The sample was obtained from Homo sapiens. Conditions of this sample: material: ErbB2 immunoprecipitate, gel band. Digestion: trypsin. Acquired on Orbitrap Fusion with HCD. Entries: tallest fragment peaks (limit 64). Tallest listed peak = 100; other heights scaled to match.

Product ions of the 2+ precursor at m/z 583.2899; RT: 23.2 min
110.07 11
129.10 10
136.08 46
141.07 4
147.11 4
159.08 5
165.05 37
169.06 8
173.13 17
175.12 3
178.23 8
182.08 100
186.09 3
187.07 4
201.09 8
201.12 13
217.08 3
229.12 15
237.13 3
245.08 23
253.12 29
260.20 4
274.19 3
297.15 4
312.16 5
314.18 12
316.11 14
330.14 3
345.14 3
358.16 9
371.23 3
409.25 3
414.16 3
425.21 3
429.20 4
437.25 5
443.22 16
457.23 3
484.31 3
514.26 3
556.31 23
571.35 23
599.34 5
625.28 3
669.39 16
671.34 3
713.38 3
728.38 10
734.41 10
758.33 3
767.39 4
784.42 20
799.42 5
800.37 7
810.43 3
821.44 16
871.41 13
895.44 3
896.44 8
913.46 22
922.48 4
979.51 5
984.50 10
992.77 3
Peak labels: 182.08 = y1 | 136.08 = Imm-Y | 253.12 = y2 | 556.31 = b5 | 245.08 = DE internal | 913.46 = b8 | 784.42 = b7 | 669.39 = b6 | 443.22 = b4 | 229.12 = LD internal | 316.11 = DEA internal | 201.12 = LD-28 internal | 314.18 = b3 | 984.50 = b9 | 358.16 = LDE internal | 896.44 = b8-17 | 201.09 = EA internal | 169.06 = b2-17 | 429.20 = LDEA internal | 297.15 = b3-17 | 767.39 = b7-17 | 425.21 = b4-18 | 484.31 = KEIL internal | 217.08 = DE-28 internal | 895.44 = b8-18 | 371.23 = KEI internal | 457.23 = b8^2 | 186.09 = b2
Top hit: ANKEILDEAY
Assignment confidence: 0.99
Matched intensity: 63%
Bond coverage: 8 of 9
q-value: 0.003
Cleavage: one end was not made by the enzyme
Order taken from the database: A1-N2